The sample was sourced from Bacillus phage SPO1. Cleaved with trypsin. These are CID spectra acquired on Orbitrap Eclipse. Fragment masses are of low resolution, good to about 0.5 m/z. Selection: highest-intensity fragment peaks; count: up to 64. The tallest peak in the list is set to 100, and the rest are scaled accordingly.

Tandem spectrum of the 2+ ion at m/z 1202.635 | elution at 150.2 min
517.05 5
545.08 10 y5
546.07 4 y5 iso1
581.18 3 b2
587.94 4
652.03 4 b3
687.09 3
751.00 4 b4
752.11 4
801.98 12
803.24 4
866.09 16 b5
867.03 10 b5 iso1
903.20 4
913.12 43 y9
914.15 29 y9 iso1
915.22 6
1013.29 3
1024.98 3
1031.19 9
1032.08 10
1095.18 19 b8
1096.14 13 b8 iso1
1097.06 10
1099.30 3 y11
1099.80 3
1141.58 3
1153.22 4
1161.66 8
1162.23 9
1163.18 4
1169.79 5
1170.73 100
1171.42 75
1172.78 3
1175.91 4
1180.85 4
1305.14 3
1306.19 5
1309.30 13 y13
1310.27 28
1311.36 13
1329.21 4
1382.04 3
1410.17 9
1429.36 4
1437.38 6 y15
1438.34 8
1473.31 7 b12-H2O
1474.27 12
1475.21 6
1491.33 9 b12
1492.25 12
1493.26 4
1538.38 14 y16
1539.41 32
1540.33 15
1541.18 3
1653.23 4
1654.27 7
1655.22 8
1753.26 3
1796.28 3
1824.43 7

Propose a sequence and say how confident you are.
[+304.2071]-M[+15.9949]EAVDTGAPISVPVGDVTLGR
ID confidence: very strong

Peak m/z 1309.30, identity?
m/z 1309.30 is y13: the last 13 residues (PISVPVGDVTLGR), charge 1+.